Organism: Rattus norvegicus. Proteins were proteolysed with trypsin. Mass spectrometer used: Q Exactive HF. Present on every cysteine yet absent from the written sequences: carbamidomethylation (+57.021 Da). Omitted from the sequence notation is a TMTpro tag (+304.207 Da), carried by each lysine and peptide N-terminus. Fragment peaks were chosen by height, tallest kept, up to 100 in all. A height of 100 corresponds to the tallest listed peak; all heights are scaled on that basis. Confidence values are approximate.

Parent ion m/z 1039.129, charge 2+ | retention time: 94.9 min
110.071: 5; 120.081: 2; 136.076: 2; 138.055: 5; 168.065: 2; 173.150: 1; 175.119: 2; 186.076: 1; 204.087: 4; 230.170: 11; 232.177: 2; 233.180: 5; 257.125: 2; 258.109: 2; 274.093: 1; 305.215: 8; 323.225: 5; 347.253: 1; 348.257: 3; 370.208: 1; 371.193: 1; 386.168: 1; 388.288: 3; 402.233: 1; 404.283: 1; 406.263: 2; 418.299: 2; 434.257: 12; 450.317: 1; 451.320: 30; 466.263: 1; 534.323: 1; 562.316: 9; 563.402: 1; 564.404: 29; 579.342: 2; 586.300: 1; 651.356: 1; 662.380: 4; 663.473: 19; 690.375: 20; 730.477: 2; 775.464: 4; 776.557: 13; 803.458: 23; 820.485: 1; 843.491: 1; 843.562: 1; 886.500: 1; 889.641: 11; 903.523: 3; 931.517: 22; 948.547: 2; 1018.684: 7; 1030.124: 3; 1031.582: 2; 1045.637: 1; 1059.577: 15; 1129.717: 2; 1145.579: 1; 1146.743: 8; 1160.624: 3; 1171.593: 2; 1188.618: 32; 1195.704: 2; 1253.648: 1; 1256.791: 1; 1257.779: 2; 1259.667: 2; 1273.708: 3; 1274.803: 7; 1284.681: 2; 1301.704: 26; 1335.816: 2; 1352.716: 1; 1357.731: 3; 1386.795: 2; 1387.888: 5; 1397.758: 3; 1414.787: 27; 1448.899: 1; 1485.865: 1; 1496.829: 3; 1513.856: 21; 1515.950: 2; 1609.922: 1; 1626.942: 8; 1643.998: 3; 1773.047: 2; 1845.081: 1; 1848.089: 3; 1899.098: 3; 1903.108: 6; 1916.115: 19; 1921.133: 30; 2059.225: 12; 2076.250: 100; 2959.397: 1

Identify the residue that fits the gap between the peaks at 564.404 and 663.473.
The match is valine (V): gap 99.069, residue mass 99.068.

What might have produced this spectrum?
EQQLQQELLVLK
Estimated probability: 99%

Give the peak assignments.
b7 1188.62 | y1 451.32 | y2 564.40 | b9 1414.79 | b8 1301.70 | b4 803.46 | b5 931.52 | b10 1513.86 | b3 690.38 | y3 663.47 | b6 1059.58 | y4 776.56 | b1 434.26 | y5 889.64 | b2 562.32 | b11 1626.94 | tag ion 305.22 | y7 1146.74 | y8 1274.80 | y6 1018.68 | y9 1387.89 | a4 775.46 | a3 662.38 | parent-H2O++ 1030.12 | b10-NH3 1496.83 | a7 1160.62 | y11 1644.00 | a5 903.52 | b9-NH3 1397.76 | a8 1273.71 | b8-NH3 1284.68 | y8-NH3 1257.78 | internal QE 258.11 | a1 406.26 | y7-NH3 1129.72 | b7-NH3 1171.59 | y10 1515.95 | a6 1031.58 | a9 1386.80 | internal QQ 257.13 | y8-H2O 1256.79 | a2 534.32 | internal QQE 386.17 | internal QQL 370.21 | a10 1485.87 | b11-NH3 1609.92 | internal QEL 371.19

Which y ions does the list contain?
y1, y2, y3, y4, y5, y6, y7, y8, y9, y10 and y11.

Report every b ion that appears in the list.
b1, b2, b3, b4, b5, b6, b7, b8, b9, b10 and b11.